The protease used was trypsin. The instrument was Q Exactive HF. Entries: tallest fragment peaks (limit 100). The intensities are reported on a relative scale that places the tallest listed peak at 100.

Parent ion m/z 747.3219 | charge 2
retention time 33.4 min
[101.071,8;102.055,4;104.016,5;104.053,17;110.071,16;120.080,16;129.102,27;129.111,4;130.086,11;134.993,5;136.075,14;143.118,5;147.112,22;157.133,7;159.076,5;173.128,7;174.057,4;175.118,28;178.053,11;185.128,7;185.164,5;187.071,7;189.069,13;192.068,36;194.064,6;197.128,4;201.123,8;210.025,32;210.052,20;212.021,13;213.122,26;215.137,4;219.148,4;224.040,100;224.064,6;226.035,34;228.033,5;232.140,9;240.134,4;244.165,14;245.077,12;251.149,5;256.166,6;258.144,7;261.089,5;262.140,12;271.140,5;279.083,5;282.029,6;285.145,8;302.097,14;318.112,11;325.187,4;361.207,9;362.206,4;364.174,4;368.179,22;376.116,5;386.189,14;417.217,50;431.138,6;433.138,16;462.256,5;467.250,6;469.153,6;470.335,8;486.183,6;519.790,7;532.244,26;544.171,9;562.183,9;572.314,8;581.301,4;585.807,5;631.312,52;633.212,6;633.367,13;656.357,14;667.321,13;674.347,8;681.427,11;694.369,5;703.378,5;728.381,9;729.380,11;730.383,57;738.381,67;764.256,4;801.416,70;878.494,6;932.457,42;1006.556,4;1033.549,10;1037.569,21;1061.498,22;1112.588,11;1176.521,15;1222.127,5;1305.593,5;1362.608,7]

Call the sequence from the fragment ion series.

Precursor: m/z 747.3219; charge: 2+; neutral mass: 1492.629 Da.

y ladder (C-terminus first), start = water + proton (19.018):
y1 175.118: +156.100 = R
y2 232.140: +57.022 = G
y4 417.217: +185.077 = a gap that may be A + N, or G + Q (this step gives no order)
y5 532.244: +115.027 = D
y6 631.312: +99.068 = V
y7 730.383: +99.071 = V
y8 801.416: +71.033 = A
y9 932.457: +131.041 = M
y10 1061.498: +129.041 = E
y11 1176.521: +115.023 = D
MH+ - last y ion: 317.12 = a gap that may be M + W (this step gives no order)

From the N-terminus, the b series, with one proton (1.007) as its origin:
b2 189.069: +188.062 = a gap that may be G + M, or S + T (this step gives no order)
b3 318.112: +129.043 = E
b4 433.138: +115.026 = D
b5 562.183: +129.045 = E
b7 764.256: +202.073 = a gap that may be A + M, or C + V, or D + S (this step gives no order)

Together the steps give [188.062]EDEMAVVD[185.077]GR, with each open stretch written as its mass.

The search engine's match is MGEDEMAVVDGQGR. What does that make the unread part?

- MG: calculated 188.062, observed 188.062
- GQ: calculated 185.080, observed 185.077
Total: 1492.629 Da calculated, 1492.629 Da from the precursor.

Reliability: 0.99
Marked peaks: Imm-Q (101.07), Imm-E (102.06), Imm-M (104.05), y1 (175.12), b2 (189.07), y2 (232.14), internal GED (302.10), b3 (318.11), internal DEM (376.12), y4 (417.22), internal GEDE (431.14), b4 (433.14), y5 (532.24), b5-H2O (544.17), b5 (562.18), y6 (631.31), y7 (730.38), b7 (764.26), y8 (801.42), y9 (932.46), y10 (1061.50), y11 (1176.52), y13 (1362.61)